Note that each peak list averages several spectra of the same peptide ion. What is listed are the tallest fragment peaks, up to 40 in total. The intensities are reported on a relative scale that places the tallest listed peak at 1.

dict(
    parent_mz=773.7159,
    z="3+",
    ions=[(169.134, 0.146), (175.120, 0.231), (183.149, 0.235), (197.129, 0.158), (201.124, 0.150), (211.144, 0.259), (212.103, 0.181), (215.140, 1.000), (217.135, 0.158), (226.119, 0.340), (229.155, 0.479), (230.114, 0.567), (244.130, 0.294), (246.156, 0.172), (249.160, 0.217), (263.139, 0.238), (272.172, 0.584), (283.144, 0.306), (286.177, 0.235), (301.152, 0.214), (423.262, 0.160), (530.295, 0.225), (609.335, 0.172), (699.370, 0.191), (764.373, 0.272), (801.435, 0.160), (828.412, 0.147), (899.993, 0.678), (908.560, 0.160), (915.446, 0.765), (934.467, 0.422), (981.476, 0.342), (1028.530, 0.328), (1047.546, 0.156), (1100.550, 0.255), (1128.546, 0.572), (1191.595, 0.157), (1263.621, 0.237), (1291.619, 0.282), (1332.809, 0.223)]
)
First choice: LFNRYETGFYLSEFEYLK
Match probability: 0.90
Mods: none
Chemical formula: C112H155N23O31
Interpreted peaks: y3 = 423.262; y5 = 699.370; y6 = 828.412; y7 = 915.446; b8 = 981.476; y8 = 1028.530; a9 = 1100.550; b9 = 1128.546; y9 = 1191.595; a10 = 1263.621; b10 = 1291.619

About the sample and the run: The specimen is from Escherichia coli. Fragmentation type: HCD.